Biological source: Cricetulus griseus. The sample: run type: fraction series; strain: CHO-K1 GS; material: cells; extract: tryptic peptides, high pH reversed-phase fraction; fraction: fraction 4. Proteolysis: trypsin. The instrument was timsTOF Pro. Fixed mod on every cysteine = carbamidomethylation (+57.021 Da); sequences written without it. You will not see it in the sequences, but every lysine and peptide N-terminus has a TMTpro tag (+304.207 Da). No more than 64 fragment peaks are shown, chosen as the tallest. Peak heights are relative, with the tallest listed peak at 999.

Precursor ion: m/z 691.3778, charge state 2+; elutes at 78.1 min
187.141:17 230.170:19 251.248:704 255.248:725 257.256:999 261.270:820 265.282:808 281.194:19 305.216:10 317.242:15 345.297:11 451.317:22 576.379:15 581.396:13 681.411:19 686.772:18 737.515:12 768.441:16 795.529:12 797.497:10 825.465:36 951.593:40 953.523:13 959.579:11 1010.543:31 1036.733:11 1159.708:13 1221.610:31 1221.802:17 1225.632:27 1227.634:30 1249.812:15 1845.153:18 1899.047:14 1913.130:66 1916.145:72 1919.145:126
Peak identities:
451.317: y1
305.216: whole tag
Possible sequences:
- GMGYMSK (confidence 60%)